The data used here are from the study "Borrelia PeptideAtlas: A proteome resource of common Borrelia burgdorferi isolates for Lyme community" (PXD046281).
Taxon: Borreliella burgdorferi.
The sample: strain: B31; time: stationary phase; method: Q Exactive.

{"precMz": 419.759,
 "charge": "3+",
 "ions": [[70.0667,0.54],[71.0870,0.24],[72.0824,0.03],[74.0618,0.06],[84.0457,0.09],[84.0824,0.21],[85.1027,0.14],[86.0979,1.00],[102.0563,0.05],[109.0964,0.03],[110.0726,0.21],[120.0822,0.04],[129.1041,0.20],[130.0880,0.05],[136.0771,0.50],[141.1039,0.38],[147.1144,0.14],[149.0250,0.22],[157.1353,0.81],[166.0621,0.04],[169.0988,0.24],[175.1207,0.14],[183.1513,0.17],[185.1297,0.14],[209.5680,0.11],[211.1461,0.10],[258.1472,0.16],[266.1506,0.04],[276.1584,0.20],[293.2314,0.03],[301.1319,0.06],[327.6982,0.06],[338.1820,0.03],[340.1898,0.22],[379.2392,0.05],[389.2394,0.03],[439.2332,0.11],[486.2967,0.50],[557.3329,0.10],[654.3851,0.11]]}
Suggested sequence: no peptide assigned